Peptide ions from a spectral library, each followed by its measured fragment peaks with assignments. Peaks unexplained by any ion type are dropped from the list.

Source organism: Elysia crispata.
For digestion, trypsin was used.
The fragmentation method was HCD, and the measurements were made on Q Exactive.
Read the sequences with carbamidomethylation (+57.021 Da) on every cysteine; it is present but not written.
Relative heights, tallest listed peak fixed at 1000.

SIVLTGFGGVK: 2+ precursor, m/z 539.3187
84.081, 129 immonium K-NH3
86.097, 1000 immonium L/I
120.081, 363 immonium F
129.102, 166 y_1-H2O
130.087, 57 y_1-NH3
147.113, 72 y_1
157.097, 42 int GV
173.129, 667 a_2
183.113, 46 b_2-H2O
185.165, 104 int IV-CO
201.123, 315 b_2
213.160, 50 int IV
215.139, 31 int LT
246.182, 33 y_2
300.195, 40 b_3
303.205, 35 y_3
360.226, 53 y_4
564.314, 76 y_6
665.362, 140 y_7
778.440, 69 y_8
877.501, 59 y_9
Est. probability: 99%